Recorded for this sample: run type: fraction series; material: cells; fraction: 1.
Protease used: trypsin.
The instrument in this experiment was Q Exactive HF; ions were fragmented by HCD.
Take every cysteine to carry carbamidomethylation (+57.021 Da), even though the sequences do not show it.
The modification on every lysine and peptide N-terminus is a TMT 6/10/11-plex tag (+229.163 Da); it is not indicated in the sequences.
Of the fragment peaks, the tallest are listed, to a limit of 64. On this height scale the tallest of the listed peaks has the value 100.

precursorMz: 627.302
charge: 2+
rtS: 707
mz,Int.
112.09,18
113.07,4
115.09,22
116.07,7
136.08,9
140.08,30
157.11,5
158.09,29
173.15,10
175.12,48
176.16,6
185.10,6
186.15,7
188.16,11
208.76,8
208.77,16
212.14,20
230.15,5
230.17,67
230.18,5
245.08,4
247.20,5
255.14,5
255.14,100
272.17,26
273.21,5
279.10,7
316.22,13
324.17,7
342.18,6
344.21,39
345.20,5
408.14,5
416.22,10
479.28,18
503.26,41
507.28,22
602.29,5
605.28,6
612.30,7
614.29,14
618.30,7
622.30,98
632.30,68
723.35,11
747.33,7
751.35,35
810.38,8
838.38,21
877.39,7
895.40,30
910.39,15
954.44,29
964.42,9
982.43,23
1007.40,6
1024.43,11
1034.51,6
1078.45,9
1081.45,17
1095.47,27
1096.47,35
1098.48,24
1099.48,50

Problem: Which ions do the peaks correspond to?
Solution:
175.12  y1 +R
272.17  y2 +P
416.22  y4 +GS
503.26  y5 +S
632.30  y6 +E
747.33  y7 +D
910.39  y8 +Y
344.21  b1 +N
507.28  b2 +Y
622.30  b3 +D
751.35  b4 +E
838.38  b5 +S
895.40  b6 +G
982.43  b7 +S
157.11  y1-H2O
158.09  y1-NH3
255.14  y2-NH3
342.18  y3-NH3
614.29  y6-H2O
605.28  b3-NH3
877.39  b6-H2O
964.42  b7-H2O
316.22  a1
479.28  a2
723.35  a4
810.38  a5
954.44  a7
618.30  precursor-H2O^2
245.08  internal DE
279.10  internal YD
408.14  internal YDE
112.09  Imm-R-NH3
136.08  Imm-Y
230.17  whole tag

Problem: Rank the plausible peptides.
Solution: NYDESGSPR
How sure: firm
Next best: nothing close